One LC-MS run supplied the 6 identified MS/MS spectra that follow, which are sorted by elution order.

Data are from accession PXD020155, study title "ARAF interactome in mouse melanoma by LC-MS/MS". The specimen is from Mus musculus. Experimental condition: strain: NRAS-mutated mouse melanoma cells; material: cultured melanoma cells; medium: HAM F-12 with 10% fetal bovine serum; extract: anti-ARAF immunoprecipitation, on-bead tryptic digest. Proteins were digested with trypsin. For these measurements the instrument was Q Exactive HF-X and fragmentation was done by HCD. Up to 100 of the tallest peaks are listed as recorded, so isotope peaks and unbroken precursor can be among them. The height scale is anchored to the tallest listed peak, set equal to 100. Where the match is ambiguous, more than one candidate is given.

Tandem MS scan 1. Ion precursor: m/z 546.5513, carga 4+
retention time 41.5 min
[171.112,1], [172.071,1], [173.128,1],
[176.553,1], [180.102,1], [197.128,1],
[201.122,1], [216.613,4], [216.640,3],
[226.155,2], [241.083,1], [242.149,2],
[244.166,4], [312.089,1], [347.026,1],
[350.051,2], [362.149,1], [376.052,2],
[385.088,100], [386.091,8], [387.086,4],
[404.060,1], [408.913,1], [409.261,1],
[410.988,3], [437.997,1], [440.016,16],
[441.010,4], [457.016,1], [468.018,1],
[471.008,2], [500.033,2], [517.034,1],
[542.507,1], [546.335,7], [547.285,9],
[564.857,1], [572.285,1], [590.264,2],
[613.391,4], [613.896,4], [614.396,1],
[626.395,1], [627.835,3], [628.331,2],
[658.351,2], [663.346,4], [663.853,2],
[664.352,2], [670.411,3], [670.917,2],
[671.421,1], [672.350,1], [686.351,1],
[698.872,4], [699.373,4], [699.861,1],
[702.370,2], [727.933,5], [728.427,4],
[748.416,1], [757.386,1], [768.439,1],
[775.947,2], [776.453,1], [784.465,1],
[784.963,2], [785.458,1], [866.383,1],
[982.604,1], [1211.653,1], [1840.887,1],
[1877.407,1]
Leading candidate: NGEESVIDNPYLRPVKKPK (confidence 90%)
Error: +0.7 ppm; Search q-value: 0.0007; Protein match: Transcription initiation factor TFIID subunit 8 (Taf8, Q9EQH4); Taxon: Mus musculus; Measured neutral mass: 2182.176 Da; Order taken from the database: N1-G2, E3-V6, Y11-K17, P18-K19
Fragment annotation:
244.166	y2
564.857	y9^2
613.391	y10^2
409.261	y10^3
670.411	y11^2
727.933	y12^2
784.465	y13^2
172.071	b2
226.155	y2-18
775.947	y13-17^2
613.896	y10^2 isotope
614.396	y10^2 2nd isotope
670.917	y11^2 isotope
671.421	y11^2 2nd isotope
776.453	y13-17^2 isotope
784.963	y13^2 isotope
785.458	y13^2 2nd isotope

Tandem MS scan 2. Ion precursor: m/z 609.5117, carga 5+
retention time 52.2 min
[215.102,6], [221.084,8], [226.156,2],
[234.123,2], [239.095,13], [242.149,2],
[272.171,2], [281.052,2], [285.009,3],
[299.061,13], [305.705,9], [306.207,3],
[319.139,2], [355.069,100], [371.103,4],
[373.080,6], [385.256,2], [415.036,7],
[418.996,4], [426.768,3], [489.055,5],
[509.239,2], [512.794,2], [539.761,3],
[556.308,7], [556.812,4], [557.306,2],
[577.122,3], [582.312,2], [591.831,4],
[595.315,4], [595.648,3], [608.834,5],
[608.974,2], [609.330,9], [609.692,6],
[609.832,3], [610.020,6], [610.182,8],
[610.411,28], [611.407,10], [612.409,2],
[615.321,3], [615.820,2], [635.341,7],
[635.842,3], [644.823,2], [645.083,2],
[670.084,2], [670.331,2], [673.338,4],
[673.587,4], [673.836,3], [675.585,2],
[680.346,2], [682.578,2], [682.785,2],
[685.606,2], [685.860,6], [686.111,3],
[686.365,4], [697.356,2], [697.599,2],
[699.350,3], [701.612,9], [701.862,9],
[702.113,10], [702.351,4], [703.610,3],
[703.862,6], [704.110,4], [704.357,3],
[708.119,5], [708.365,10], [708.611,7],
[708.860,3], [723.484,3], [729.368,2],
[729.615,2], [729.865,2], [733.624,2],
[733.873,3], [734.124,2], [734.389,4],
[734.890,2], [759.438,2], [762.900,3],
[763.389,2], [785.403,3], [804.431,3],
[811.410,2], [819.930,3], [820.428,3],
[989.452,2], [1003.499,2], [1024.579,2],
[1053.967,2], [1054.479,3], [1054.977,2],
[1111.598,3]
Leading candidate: DVIEEHGPSEKAINGPTSASGDEIPKLPR (confidence 99%)
Error: -1.2 ppm; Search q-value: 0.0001; Protein match: RNA-binding protein FXR1 (Fxr1, Q61584); Taxon: Mus musculus; Measured neutral mass: 3042.522 Da; Order taken from the database: D1-V2, I3-I13, G21-D22, P25-K26, P28-R29
Fragment annotation:
272.171	y2
385.256	y3
305.705	y5^2
723.484	y6
426.768	y7^2
1024.579	y9
512.794	y9^2
1111.598	y10
556.308	y10^2
591.831	y11^2
635.341	y12^2
685.860	y13^2
734.389	y14^2
762.900	y15^2
819.930	y16^2
215.102	b2
811.410	y16-17^2
306.207	y5^2 isotope
556.812	y10^2 isotope
635.842	y12^2 isotope
686.365	y13^2 isotope
734.890	y14^2 isotope
820.428	y16^2 isotope

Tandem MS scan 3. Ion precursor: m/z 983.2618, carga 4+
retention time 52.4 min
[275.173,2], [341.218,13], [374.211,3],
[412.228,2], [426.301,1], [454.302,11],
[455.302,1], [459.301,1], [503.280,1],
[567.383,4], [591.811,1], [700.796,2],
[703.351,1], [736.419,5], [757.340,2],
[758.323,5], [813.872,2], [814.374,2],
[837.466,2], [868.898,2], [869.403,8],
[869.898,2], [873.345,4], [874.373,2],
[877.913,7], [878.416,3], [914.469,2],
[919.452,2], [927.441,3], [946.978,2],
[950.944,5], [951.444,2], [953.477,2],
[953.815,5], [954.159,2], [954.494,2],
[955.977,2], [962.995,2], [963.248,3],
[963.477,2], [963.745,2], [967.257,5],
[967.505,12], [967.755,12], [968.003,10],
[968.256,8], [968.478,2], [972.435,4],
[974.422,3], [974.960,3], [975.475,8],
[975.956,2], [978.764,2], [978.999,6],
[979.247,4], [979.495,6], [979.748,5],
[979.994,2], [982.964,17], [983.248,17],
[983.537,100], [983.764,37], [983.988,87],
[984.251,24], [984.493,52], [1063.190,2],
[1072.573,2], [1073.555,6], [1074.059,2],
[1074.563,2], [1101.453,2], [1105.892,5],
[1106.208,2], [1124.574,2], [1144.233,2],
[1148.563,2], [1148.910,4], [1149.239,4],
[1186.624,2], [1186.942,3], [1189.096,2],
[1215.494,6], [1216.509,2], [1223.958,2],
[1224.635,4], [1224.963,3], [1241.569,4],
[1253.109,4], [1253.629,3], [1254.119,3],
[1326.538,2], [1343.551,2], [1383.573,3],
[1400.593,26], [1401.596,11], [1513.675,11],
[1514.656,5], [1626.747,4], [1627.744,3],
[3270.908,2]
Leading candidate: LM[Oxidation]LLEKDVNPGAKEETPGQRPVVTETHQLAELNEK (confidence 90%)
Error: -0.6 ppm; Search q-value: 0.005; Protein match: Serine/arginine repetitive matrix protein 2 (Srrm2, Q8BTI8); Taxon: Mus musculus; Measured neutral mass: 3929.018 Da; Order taken from the database: L1-M2, E5-N9, P10-K13, E14-T16, P17-E25, T26-L29, A30-E31, L32-K35
Fragment annotation:
503.280	y4
703.351	y6
591.811	y10^2
1073.555	y19^2
1253.109	y22^2
953.477	y26^3
1148.563	y31^3
1223.958	y33^3
374.211	b3
1072.573	b9
967.257	precursor-64^4
978.764	precursor-18^4
978.999	precursor-17^4
983.248	precursor^4
953.815	y26^3 isotope
967.505	precursor-64^4 isotope
967.755	precursor-64^4 2nd isotope
968.003	precursor-64^4 3rd isotope
979.247	precursor-17^4 isotope
979.495	precursor-17^4 2nd isotope
979.748	precursor-17^4 3rd isotope
1074.059	y19^2 isotope
1074.563	y19^2 2nd isotope

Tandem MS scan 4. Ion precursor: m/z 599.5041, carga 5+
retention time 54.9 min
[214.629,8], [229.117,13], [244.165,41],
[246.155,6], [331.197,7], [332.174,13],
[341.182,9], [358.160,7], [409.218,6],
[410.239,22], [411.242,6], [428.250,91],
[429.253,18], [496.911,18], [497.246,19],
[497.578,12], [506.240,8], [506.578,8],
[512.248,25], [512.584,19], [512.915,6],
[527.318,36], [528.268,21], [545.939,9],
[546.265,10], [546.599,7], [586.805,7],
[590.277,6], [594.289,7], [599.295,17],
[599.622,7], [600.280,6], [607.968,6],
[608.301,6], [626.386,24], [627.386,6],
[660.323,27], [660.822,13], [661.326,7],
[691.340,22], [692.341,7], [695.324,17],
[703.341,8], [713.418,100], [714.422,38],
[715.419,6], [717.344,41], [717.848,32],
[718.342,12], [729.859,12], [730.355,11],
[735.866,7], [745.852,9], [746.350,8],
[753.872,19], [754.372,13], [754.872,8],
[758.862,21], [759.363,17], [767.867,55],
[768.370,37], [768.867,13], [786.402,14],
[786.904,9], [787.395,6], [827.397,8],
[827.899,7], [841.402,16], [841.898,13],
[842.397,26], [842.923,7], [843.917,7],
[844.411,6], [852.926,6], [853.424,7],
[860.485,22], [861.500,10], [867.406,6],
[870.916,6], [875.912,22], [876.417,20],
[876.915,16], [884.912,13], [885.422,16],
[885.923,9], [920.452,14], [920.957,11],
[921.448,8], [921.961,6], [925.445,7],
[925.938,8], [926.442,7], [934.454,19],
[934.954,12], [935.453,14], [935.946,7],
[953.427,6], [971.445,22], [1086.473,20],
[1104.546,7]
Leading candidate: TGTYRQLFHPEQLITGKEDAANNYAR (confidence 90%)
Error: +1.7 ppm; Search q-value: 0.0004; Measured neutral mass: 2992.484 Da; Order taken from the database: T1-H9, P10-Q12, I14-N23, A25-R26
Fragment annotation:
246.155	y2
409.218	y3
1104.546	b9
729.859	b12^2
786.402	b13^2
506.240	y4-17
703.341	y13-17^2
730.355	b12^2 isotope
786.904	b13^2 isotope
Further peaks fit a co-eluting peptide: LDEFTNDFAK/2 at m/z 600.28, with b2 229.117, b3 358.160, y5 594.289, y7 842.397, y8 971.445, y9 1086.473

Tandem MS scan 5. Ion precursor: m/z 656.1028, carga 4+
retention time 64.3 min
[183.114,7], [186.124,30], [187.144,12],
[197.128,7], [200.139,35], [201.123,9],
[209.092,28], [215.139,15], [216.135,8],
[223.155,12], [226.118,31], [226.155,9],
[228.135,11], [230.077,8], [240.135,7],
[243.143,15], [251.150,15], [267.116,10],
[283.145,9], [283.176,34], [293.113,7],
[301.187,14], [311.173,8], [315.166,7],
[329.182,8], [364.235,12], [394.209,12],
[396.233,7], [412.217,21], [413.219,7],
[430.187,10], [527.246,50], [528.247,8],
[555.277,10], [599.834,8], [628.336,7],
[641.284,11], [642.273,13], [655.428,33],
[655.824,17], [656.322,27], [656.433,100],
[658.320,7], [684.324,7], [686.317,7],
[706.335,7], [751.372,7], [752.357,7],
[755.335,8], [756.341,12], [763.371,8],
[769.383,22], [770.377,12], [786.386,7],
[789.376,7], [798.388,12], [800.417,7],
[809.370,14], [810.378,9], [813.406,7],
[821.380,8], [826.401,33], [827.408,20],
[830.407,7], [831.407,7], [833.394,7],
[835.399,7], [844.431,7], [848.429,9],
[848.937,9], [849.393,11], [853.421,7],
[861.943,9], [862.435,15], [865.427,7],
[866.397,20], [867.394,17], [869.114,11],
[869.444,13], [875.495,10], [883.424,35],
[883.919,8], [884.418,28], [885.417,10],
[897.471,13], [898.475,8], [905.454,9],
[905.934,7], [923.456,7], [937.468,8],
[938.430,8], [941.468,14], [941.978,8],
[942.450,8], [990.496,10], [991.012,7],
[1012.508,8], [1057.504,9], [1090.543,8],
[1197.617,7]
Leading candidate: NITLSLVANPSHLEAADPVVM[Oxidation]GKTK (confidence 90%)
Error: -2.8 ppm; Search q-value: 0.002; Protein match: 2-oxoglutarate dehydrogenase complex component E1 (Ogdh, Q60597); Taxon: Mus musculus; Measured neutral mass: 2620.382 Da; Order taken from the database: N1-I2, S5-L6, V7-A8, P10-D17, P18-K25
Fragment annotation:
875.495	y8
848.429	y16^2
905.454	y17^2
990.496	y19^2
1090.543	y21^2
1197.617	y23^2
228.135	b2
329.182	b3
311.173	b3-18
865.427	b17-17^2
200.139	a2
301.187	a3
848.937	y16^2 isotope

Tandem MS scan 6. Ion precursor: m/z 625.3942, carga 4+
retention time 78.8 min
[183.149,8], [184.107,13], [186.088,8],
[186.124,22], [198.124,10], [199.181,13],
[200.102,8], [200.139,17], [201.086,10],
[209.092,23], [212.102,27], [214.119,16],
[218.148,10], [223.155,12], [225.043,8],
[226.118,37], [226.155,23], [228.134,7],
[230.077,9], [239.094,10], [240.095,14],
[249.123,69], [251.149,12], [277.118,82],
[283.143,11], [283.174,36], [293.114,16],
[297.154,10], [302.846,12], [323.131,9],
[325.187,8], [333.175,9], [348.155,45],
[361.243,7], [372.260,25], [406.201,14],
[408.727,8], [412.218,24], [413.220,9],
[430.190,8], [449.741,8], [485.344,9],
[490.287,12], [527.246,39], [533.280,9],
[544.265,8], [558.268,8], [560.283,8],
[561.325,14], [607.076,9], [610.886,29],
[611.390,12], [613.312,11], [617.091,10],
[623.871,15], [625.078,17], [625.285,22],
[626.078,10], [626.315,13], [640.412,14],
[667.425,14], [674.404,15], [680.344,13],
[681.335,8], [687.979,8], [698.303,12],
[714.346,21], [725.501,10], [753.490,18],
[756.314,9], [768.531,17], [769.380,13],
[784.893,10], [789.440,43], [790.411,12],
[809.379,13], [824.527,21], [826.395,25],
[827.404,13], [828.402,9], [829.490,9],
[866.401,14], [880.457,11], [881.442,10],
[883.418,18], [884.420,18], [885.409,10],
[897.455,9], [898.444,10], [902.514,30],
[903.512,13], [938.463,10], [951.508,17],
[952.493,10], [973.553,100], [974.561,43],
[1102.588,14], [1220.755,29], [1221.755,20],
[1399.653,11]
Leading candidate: LLGRVTIAQGGVLPNIQAVLLPKK (confidence 90%)
Error: +0.2 ppm; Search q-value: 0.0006; Measured neutral mass: 2497.548 Da; Order taken from the database: L1-T6, Q9-V12, P14-Q17, A18-L20, P22-K24
Fragment annotation:
372.260	y3
485.344	y4
768.531	y7
1220.755	y11
610.886	y11^2
667.425	y12^2
640.412	b6
753.490	b7
824.527	b8
829.490	y16-17^2
199.181	a2
725.501	a7
611.390	y11^2 isotope
1221.755	y11 isotope